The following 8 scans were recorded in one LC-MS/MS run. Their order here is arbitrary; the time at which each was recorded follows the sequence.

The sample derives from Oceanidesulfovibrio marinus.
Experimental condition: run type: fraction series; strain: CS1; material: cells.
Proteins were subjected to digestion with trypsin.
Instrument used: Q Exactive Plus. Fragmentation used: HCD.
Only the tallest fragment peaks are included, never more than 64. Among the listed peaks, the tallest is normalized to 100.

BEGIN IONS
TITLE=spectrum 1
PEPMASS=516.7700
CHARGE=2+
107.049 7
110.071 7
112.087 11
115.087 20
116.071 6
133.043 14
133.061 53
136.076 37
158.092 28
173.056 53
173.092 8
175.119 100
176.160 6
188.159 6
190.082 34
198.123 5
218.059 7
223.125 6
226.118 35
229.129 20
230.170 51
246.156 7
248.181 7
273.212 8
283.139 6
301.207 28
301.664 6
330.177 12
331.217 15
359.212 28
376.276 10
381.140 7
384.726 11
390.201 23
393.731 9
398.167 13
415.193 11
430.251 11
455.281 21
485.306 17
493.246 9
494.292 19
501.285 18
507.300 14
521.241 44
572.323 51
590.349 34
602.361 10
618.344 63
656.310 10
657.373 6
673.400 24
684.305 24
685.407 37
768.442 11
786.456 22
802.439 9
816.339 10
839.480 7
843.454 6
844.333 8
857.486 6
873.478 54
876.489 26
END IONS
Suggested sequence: (+229.16)-APGYPQGN, 0.95
Identified fragments:
* 133.06 = y1
* 136.08 = Y immonium
* 173.06 = y2-NH3
* 190.08 = y2
* 230.17 = whole tag
* 273.21 = a1
* 283.14 = int. PQG
* 301.21 = b1
* 398.17 = y4-NH3
* 415.19 = y4
* 455.28 = b3
* 590.35 = a4
* 618.34 = b4
* 843.45 = b6
tR = 15.8 min

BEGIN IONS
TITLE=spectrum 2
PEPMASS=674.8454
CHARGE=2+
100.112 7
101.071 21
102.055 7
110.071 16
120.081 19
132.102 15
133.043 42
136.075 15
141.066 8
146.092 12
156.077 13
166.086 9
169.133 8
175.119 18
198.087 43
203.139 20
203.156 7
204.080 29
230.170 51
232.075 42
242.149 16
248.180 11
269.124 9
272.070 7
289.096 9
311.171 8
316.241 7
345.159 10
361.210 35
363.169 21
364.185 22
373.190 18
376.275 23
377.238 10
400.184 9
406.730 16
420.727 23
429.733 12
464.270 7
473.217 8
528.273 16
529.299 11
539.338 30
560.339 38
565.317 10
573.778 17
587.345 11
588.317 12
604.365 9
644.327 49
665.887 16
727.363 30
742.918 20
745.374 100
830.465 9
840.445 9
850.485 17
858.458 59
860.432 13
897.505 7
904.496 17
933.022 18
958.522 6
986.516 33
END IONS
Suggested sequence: (+229.16)-MPADTLQC(+57.02)AL, 0.99
Identified fragments:
* 101.07 = Q immonium
* 132.10 = y1
* 133.04 = C(cam) immonium
* 203.14 = y2
* 230.17 = whole tag
* 345.16 = y3-H2O
* 361.21 = b1
* 363.17 = y3
* 473.22 = y4-H2O
* 529.30 = b3
* 644.33 = b4
* 727.36 = b5-H2O
* 745.37 = b5
* 830.47 = a6
* 840.45 = b6-H2O
* 858.46 = b6
* 958.52 = a7
* 986.52 = b7
tR = 44.1 min

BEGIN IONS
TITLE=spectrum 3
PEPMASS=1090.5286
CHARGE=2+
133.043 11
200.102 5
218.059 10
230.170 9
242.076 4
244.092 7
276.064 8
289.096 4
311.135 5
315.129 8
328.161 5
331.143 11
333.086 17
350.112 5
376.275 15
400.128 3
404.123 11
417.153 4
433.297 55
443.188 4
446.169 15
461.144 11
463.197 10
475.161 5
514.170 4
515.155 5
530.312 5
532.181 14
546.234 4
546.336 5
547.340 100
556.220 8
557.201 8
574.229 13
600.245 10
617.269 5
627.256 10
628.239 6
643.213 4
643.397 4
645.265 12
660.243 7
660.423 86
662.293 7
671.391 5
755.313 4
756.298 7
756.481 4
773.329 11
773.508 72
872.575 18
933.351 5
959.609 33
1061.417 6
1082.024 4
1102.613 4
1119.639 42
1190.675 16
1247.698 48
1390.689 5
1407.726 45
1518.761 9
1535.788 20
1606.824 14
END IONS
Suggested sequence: IGC(+57.02)DQAQC(+57.02)GAC(+57.02)SVIINGK(+229.16), 0.99
Identified fragments:
* 133.04 = C(cam) immonium
* 200.10 = int. QA
* 218.06 = int. GC(+57.02)
* 230.17 = whole tag
* 244.09 = int. DQ
* 276.06 = int. C(+57.02)D
* 289.10 = int. QC(+57.02)
* 315.13 = int. DQA
* 328.16 = int. QAQ
* 331.14 = b3
* 333.09 = int. GC(+57.02)D
* 376.28 = y1
* 404.12 = int. C(+57.02)DQ
* 417.15 = int. AQC(+57.02)G
* 433.30 = y2
* 443.19 = int. DQAQ
* 446.17 = b4
* 461.14 = int. GC(+57.02)DQ
* 475.16 = int. C(+57.02)DQA
* 530.31 = y3-NH3
* 546.23 = a5
* 547.34 = y3
* 556.22 = b5-H2O
* 557.20 = b5-NH3
* 574.23 = b5
* 617.27 = a6
* 627.26 = b6-H2O
* 628.24 = b6-NH3
* 643.40 = y4-NH3
* 645.27 = b6
* 660.42 = y4
* 755.31 = b7-H2O
* 756.30 = b7-NH3
* 756.48 = y5-NH3
* 773.33 = b7
* 773.51 = y5
* 872.58 = y6
* 933.35 = b8
* 959.61 = y7
* 1061.42 = b10
* 1102.61 = y8-NH3
* 1119.64 = y8
* 1190.68 = y9
* 1247.70 = y10
* 1390.69 = y11-NH3
* 1407.73 = y11
* 1518.76 = y12-NH3
* 1535.79 = y12
* 1606.82 = y13
tR = 28.3 min

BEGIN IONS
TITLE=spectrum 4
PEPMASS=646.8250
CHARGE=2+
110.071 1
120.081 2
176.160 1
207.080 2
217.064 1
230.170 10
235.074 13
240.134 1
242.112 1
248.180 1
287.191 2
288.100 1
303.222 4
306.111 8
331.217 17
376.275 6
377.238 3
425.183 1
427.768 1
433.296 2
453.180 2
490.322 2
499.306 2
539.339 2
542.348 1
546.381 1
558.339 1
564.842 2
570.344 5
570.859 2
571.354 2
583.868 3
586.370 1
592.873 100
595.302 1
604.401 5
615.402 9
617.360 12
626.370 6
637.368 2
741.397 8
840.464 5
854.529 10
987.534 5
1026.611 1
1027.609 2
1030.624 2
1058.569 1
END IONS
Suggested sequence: M(+15.99)SAFVDSYK(+229.16), 0.99
Identified fragments:
* 120.08 = F immonium
* 207.08 = a2
* 217.06 = b2-H2O
* 230.17 = whole tag
* 235.07 = b2
* 242.11 = b3-CH4SO
* 288.10 = b3-H2O
* 306.11 = b3
* 376.28 = y1
* 425.18 = a4
* 453.18 = b4
* 539.34 = y2
* 626.37 = y3
* 741.40 = y4
* 840.46 = y5
* 987.53 = y6
* 1058.57 = y7
tR = 23.8 min

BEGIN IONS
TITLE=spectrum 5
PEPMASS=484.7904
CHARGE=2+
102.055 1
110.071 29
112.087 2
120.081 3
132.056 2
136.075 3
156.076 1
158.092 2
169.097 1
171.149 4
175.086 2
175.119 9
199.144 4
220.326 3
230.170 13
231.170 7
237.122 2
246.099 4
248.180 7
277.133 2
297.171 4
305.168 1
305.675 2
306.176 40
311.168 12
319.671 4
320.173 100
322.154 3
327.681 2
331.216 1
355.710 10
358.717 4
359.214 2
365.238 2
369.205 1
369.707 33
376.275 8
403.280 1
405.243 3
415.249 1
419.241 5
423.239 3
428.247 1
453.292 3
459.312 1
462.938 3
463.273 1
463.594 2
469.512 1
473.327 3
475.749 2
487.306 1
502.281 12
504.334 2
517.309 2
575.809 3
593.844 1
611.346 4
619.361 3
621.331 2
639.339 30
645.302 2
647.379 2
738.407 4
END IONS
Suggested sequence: (+229.16)-QGSHVVL, 0.90
Identified fragments:
* 110.07 = H immonium
* 171.15 = int. VV-CO
* 199.14 = int. VV
* 230.17 = whole tag
* 231.17 = y2
* 297.17 = y6-H2O++
* 306.18 = y6++
* 311.17 = b4-H2O++
* 320.17 = b4++
* 369.71 = b5++
* 415.25 = b2
* 419.24 = b6++
* 502.28 = b3
* 611.35 = y6
* 621.33 = b4-H2O
* 639.34 = b4
* 738.41 = b5
tR = 20.7 min

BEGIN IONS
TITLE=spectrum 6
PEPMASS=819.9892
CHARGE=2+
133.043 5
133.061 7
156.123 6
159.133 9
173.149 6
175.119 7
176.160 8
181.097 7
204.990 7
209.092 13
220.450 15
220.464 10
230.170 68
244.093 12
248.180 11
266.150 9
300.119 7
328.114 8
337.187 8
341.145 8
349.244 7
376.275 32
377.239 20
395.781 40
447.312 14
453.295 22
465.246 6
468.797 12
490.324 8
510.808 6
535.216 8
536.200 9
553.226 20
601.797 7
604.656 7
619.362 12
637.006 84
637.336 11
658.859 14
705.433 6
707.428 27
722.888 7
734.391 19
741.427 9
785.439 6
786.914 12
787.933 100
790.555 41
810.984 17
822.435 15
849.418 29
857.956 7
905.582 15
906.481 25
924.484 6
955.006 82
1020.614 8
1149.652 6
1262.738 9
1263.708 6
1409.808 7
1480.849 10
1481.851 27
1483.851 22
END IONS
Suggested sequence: (+229.16)-FLEDN(+0.98)GK(+229.16)K(+229.16), 0.99
Identified fragments:
* 230.17 = whole tag
* 349.24 = a1
* 376.28 = y1
* 377.24 = b1
* 453.30 = y4++
* 490.32 = b2
* 510.81 = y5++
* 619.36 = b3
* 734.39 = b4
* 790.56 = y3
* 810.98 = precursor-H2O++
* 849.42 = b5
* 905.58 = y4
* 1020.61 = y5
* 1149.65 = y6
* 1262.74 = y7
* 1263.71 = b7
tR = 29.0 min

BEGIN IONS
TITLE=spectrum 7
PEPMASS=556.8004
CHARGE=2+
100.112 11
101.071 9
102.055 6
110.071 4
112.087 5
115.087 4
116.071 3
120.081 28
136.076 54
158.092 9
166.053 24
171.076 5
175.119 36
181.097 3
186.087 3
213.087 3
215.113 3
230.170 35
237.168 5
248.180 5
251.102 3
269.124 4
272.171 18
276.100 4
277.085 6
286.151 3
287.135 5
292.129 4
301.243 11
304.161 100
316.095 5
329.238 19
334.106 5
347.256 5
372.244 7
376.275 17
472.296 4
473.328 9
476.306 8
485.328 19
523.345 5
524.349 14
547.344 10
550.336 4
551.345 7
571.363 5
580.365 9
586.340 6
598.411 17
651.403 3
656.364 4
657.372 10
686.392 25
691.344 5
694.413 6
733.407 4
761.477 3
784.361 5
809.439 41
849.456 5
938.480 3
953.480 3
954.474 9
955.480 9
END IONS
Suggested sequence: (+229.16)-VFAFDER, 0.99
Identified fragments:
* 102.06 = E immonium
* 112.09 = R-NH3 immonium
* 120.08 = F immonium
* 158.09 = y1-NH3
* 175.12 = y1
* 230.17 = whole tag
* 286.15 = y2-H2O
* 287.14 = y2-NH3
* 301.24 = a1
* 304.16 = y2
* 329.24 = b1
* 476.31 = b2
* 547.34 = b3
* 694.41 = b4
* 784.36 = y6
* 809.44 = b5
* 938.48 = b6
tR = 36.3 min

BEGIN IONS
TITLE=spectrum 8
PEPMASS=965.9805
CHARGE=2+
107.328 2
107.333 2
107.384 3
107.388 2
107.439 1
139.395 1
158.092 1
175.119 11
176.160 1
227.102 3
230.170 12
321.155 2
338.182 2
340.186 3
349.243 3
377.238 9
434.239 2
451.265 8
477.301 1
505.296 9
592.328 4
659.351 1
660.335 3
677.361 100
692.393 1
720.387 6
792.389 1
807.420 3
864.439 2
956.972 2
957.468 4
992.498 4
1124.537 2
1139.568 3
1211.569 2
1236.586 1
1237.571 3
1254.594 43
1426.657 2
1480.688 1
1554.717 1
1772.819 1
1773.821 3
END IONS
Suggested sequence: (+229.16)-FQSQSGQFDPELYR, 0.99
Identified fragments:
* 158.09 = y1-NH3
* 175.12 = y1
* 227.10 = int. PE
* 230.17 = whole tag
* 321.16 = y2-NH3
* 338.18 = y2
* 340.19 = int. PEL
* 349.24 = a1
* 377.24 = b1
* 434.24 = y3-NH3
* 451.27 = y3
* 477.30 = a2
* 505.30 = b2
* 592.33 = b3
* 659.35 = y5-H2O
* 660.34 = y5-NH3
* 677.36 = y5
* 692.39 = a4
* 720.39 = b4
* 792.39 = y6
* 807.42 = b5
* 864.44 = b6
* 956.97 = precursor-H2O++
* 957.47 = precursor-NH3++
* 992.50 = b7
* 1124.54 = y9
* 1139.57 = b8
* 1211.57 = y10
* 1236.59 = b9-H2O
* 1237.57 = b9-NH3
* 1254.59 = b9
* 1426.66 = y12
* 1480.69 = b11
* 1554.72 = y13
tR = 35.8 min